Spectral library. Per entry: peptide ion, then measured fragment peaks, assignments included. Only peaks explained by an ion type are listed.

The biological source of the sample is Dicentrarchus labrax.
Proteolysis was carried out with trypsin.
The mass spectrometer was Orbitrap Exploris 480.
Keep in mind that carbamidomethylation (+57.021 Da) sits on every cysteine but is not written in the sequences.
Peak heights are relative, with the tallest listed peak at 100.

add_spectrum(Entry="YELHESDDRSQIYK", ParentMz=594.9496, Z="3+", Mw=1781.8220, mass_to_charge=[129.102, 130.086, 136.076, 147.113, 265.118, 293.113, 310.176, 380.192, 455.243, 459.885, 469.165, 497.578, 515.260, 543.254, 556.274, 620.794, 680.793, 689.323, 737.337, 737.835, 745.865, 810.386, 874.357, 1111.533, 1240.580], h=[37, 25, 100, 34, 35, 35, 18, 6, 36, 14, 5, 10, 5, 5, 6, 16, 28, 36, 11, 12, 26, 11, 10, 8, 9], ann=["y1-H2O", "y1-NH3", "Imm-Y", "y1", "a2", "b2", "y2", "internal ELH", "y7 2+", "y11 3+", "internal HESD", "y12 3+", "a4", "b4", "y9 2+", "y10 2+", "b11 2+", "y11 2+", "b12 2+", "b12 2+ M+1", "y12 2+", "y13 2+", "b7", "y9", "y10"])
How sure: 99%

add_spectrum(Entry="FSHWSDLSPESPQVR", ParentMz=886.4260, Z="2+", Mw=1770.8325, mass_to_charge=[120.081, 159.092, 175.119, 225.098, 296.151, 324.145, 344.171, 354.156, 372.166, 411.178, 482.274, 499.298, 526.205, 530.251, 558.245, 586.330, 627.266, 645.278, 742.293, 760.302, 760.866, 769.374, 812.426, 845.397, 855.376, 873.388, 877.423, 899.458, 942.411, 960.421, 1012.542, 1127.569, 1186.527, 1196.593, 1214.602, 1273.548, 1382.679, 1400.683], h=[3, 8, 16, 9, 14, 24, 3, 38, 76, 7, 5, 17, 8, 18, 19, 23, 4, 9, 5, 18, 5, 32, 72, 6, 4, 13, 8, 58, 9, 14, 39, 28, 3, 5, 100, 3, 4, 73], ann=["Imm-F", "Imm-W", "y1", "internal SH", "internal HW-CO", "internal HW", "a3", "b3-H2O", "b3", "internal SHW", "y4-NH3", "y4", "internal HWSD", "a4", "b4", "y5", "b5-H2O", "b5", "b6-H2O", "b6", "y13-NH3 2+", "y13 2+", "y7", "a7", "b7-H2O", "b7", "prec-H2O 2+", "y8", "b8-H2O", "b8", "y9", "y10", "b10", "y11-H2O", "y11", "b11", "y12-H2O", "y12"])
How sure: 99%

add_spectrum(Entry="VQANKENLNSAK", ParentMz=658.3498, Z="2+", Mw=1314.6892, mass_to_charge=[129.102, 130.086, 147.113, 200.103, 200.139, 211.108, 218.150, 228.134, 243.145, 299.172, 305.182, 419.224, 452.248, 485.272, 509.272, 536.277, 541.268, 544.788, 599.812, 600.306, 608.817, 629.328, 646.352, 649.346, 649.839, 670.351, 757.386, 758.375, 775.395, 784.395, 897.472, 903.490, 1000.506, 1011.517, 1017.533, 1070.557, 1071.542, 1088.569], h=[52, 17, 33, 5, 11, 31, 19, 88, 6, 20, 21, 15, 7, 9, 8, 9, 4, 27, 25, 48, 25, 4, 22, 7, 24, 9, 6, 5, 36, 8, 7, 24, 8, 4, 35, 6, 19, 100], ann=["y1-H2O", "y1-NH3", "y1", "internal QA", "a2", "b2-NH3", "y2", "b2", "internal NK", "b3", "y3", "y4", "y8 2+", "internal KENL", "y9 2+", "y10-NH3 2+", "b10-NH3 2+", "y10 2+", "y11-H2O 2+", "y11-NH3 2+", "y11 2+", "y6-NH3", "y6", "prec-H2O 2+", "prec-NH3 2+", "b6", "y7-H2O", "y7-NH3", "y7", "b7", "b8", "y8", "y9-NH3", "b9", "y9", "y10-H2O", "y10-NH3", "y10"])
How sure: 99%

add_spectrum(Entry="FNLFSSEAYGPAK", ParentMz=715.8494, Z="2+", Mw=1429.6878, mass_to_charge=[120.081, 127.087, 129.102, 130.086, 136.076, 141.103, 147.113, 155.082, 169.097, 200.139, 234.124, 245.094, 262.118, 315.203, 372.226, 375.202, 455.216, 535.286, 606.324, 735.369, 822.400, 909.431, 1056.500, 1169.582], h=[75, 19, 100, 10, 31, 5, 19, 23, 8, 6, 8, 11, 78, 13, 23, 18, 8, 11, 10, 7, 16, 53, 45, 19], ann=["Imm-F", "internal GP-CO", "y1-H2O", "y1-NH3", "Imm-Y", "internal PA-CO", "y1", "internal GP", "internal PA", "y2-H2O", "a2", "b2-NH3", "b2", "y3", "y4", "b3", "y9 2+", "y5", "y6", "y7", "y8", "y9", "y10", "y11"])
How sure: 99%